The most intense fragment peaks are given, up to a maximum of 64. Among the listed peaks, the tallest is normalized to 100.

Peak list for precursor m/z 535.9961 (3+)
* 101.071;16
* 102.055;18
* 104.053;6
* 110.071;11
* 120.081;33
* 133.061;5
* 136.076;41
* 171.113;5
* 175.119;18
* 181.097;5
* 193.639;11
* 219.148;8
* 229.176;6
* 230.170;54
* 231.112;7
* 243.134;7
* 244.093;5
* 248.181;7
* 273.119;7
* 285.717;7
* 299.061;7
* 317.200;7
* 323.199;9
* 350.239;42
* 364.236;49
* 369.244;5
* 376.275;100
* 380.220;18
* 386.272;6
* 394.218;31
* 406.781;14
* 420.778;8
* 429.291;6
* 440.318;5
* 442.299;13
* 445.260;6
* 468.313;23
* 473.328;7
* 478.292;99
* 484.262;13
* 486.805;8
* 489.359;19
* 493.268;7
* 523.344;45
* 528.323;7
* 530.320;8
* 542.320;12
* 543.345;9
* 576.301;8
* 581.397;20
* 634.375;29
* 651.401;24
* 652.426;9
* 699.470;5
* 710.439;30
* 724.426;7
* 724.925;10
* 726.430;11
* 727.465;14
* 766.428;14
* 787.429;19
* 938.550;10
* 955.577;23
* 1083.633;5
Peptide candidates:
  [TMT6plex]-RVLELDQFK[TMT6plex] | 0.99
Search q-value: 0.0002; Source protein: X-ray repair cross-complementing protein 6 (Xrcc6, P23475); Residues: 113-121; Measured neutral mass: 1604.966 Da; Stretches of unproven order: V2-E4
Peaks accounted for: 376.275 y1 | 478.292 b6++ | 230.170 tag ion | 364.236 b4++ | 523.344 y2 | 120.081 imm. F | 710.439 b4-NH3 | 634.375 y3-NH3 | 651.401 y3 | 468.313 b2-NH3 | 955.577 b6 | 581.397 b3-NH3 | 102.055 imm. E | 101.071 imm. Q | 727.465 b4 | 766.428 y4 | 542.320 b7++ | 193.639 b1++ | 938.550 b6-NH3 | 420.778 b5++ | 530.320 p-NH3+++ | 243.134 int LE | 386.272 b1 | 244.093 int DQ | 1083.633 b7 | 699.470 a4

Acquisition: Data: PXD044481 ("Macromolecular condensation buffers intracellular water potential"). The sample under study is from Mus musculus. Recorded for this sample: material: primary lung fibroblasts; tmt channels: control, hypoosmotic, hyperosmotic, low temperature, high temperature (duplicates) mixed in one run. The enzyme used for digestion was trypsin. Acquired on Q Exactive with HCD.